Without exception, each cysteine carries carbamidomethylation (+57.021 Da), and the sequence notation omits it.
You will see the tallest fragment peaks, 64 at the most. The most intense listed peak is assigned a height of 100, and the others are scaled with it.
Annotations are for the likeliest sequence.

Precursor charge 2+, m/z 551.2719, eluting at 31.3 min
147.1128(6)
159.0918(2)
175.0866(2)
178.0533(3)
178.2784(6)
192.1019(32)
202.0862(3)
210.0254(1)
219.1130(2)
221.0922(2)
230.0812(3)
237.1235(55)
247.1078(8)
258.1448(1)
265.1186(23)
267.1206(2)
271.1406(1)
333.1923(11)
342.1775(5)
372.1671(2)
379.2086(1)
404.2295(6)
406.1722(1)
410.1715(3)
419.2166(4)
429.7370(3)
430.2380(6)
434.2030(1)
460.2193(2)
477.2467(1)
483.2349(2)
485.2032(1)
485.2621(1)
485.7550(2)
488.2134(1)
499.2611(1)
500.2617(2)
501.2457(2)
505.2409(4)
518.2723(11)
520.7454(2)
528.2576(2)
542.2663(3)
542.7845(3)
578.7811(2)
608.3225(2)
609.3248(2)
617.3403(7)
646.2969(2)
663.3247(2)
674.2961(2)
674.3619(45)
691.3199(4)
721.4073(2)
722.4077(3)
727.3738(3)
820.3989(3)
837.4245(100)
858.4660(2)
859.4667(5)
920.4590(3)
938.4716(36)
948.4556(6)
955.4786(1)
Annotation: y1+ at 147.1128; y2+ at 333.1923; y3+ at 404.2295; y4+ at 518.2723; y5+ at 617.3403; y6+ at 674.3619; y7+ at 837.4245; y7++ at 419.2166; y8+ at 938.4716; b2+ at 265.1186; b4+ at 485.2032; y4-H2O+ at 500.2617; y4-NH3+ at 501.2457; y7-NH3+ at 820.3989; y8-H2O+ at 920.4590; b2-H2O+ at 247.1078; b3-H2O+ at 410.1715; a2+ at 237.1235; prec-H2O++ at 542.2663; int(YG) at 221.0922; int(GVN) at 271.1406; int(GVNA) at 342.1775; int(NAW) at 372.1671; int(YGVN) at 434.2030; imm W at 159.0918
Possible peptides: {"YTYGVNAWK": "99%"}
Theoretical neutral mass: 1100.5291 Da
Intensity explained: 73%
Bonds covered: 8 of 8
Observed mass: 1100.529 Da

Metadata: Species listed for the study: Homo sapiens and Mus musculus. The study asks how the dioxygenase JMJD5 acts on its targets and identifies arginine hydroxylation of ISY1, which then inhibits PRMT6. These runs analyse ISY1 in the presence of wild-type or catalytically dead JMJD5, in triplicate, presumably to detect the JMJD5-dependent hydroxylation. PAC digest on HILIC beads (KingFisher) with trypsin; nanoLC on 25 cm Aurora C18 column, 70 min gradient; Orbitrap Fusion Lumos, DIA mode (45 windows). Conditions of this sample: genotype: JMJD5 wild type. For digestion, trypsin was used. Fragmentation by HCD; spectra measured on Orbitrap Fusion Lumos.